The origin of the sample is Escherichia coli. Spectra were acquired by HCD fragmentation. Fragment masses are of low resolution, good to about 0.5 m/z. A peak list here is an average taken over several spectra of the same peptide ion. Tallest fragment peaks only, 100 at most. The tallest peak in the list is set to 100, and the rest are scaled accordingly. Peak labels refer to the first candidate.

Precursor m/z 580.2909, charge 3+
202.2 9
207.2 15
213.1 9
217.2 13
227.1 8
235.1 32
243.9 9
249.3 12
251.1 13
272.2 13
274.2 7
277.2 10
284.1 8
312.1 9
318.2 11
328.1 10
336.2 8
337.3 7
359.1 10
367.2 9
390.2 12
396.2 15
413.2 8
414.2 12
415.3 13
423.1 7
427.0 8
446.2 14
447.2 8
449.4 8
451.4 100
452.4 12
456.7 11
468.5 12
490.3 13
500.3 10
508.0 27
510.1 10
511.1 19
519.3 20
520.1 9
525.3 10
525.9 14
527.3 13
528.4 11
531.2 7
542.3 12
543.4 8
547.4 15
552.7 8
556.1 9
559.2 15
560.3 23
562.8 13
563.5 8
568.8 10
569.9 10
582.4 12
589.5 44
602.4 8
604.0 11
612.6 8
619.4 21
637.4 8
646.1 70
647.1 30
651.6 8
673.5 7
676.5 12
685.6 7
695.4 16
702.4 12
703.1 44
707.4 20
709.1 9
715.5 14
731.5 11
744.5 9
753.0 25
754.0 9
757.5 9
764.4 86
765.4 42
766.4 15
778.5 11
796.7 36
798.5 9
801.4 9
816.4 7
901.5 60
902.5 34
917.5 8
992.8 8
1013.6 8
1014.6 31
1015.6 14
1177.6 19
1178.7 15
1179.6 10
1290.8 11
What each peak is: 272.2 (y2), 359.1 (y3), 446.2 (y4), 560.3 (y5), 707.4 (y6), 764.4 (y7), 901.5 (y8), 451.4 (y8^2), 1014.6 (y9), 1177.6 (y10), 589.5 (y10^2), 1290.8 (y11), 646.1 (y11^2), 702.4 (y12^2), 753.0 (y13^2), 796.7 (y14^2), 235.1 (b2), 336.2 (b3), 542.3 (y5-H2O), 207.2 (a2), 508.0 (y9^2 or b9-H2O^2), 765.4 (y7 13C), 902.5 (y8 13C), 1015.6 (y9 13C), 1178.7 (y10 13C)
Peptide matches:
1. M[Oxidation]STLLYLHGFNSSPR (prob. 0.99)
PTMs: oxidation on M1
Bonds covered: 13 of 14
Protein's organism: Escherichia coli
Order not shown by the fragments: P14-R15